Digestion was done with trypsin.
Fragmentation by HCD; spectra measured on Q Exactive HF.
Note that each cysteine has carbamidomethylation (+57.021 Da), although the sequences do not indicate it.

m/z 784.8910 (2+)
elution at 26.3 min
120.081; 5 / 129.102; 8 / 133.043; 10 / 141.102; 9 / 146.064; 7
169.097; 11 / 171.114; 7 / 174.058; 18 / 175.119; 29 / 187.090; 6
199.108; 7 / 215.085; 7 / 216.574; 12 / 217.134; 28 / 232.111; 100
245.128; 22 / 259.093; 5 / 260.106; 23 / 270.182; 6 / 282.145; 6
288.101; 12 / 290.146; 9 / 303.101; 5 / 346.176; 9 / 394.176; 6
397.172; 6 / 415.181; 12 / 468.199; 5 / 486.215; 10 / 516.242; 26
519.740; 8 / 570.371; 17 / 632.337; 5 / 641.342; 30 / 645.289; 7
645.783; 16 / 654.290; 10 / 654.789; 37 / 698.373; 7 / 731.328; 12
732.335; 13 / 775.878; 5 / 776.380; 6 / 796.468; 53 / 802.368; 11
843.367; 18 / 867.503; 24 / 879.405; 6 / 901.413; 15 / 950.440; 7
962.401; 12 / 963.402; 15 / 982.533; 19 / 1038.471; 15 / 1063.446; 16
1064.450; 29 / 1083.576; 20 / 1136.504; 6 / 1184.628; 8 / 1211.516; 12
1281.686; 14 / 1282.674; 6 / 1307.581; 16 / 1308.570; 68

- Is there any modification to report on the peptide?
  Yes, report acetylation on the N-terminus.

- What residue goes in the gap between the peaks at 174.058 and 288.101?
  Measured gap 114.043 versus residue mass 114.043: a match to asparagine (N).

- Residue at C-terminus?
  R = arginine.

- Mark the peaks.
  a1 at 146.064 | b1 at 174.058 | y1 at 175.119 | a2 at 260.106 | b2 at 288.101 | internal-PTTD at 415.181 | y5 at 570.371 | y12-18(2+) at 632.337 | y12(2+) at 641.342 | p-18(2+) at 775.878 | p-17(2+) at 776.380 | y7 at 796.468 | y8 at 867.503 | y9 at 982.533 | y10 at 1083.576 | y11 at 1184.628 | y12 at 1281.686

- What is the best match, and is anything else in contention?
  (+42.01)-MNPTTDAPEPAVKR
Estimated confidence: 99%
Other possibilities: nothing close
Apparently also in the isolation window: CVPFTCASQPEDR, 2+, precursor 783.84. Ions: y2 at 290.146 | y4 at 516.242 | y6 at 731.328 | y7 at 802.368 | y8 at 962.401 | y9 at 1063.446